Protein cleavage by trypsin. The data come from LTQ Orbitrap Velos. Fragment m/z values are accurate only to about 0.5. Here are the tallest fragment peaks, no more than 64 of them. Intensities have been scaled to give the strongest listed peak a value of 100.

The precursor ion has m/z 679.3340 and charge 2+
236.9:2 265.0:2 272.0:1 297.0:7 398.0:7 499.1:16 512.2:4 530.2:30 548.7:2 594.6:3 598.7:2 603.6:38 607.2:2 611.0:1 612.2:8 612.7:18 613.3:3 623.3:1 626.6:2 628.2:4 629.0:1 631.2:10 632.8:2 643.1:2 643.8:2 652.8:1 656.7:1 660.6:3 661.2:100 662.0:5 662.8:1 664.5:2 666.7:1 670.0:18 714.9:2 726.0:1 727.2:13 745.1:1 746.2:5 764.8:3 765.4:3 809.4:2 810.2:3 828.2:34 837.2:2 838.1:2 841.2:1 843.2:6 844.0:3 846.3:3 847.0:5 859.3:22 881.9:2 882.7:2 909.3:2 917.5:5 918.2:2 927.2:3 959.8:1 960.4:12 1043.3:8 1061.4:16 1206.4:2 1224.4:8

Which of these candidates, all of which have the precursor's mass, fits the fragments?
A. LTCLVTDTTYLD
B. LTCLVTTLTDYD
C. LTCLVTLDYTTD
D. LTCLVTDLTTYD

Option D, LTCLVTDLTTYD.

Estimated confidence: near certain, 99%
Fragment ions: 297.0 (y2+); 398.0 (y3+); 499.1 (y4+); 512.2 (b5-H2O+); 530.2 (b5+); 612.2 (y5+); 631.2 (b6+); 670.0 (parent-H2O++); 727.2 (y6+); 746.2 (b7+); 810.2 (y7-H2O+); 828.2 (y7+); 859.3 (b8+); 927.2 (y8+); 960.4 (b9+); 1043.3 (b10-H2O+); 1061.4 (b10+); 1206.4 (b11-H2O+); 1224.4 (b11+)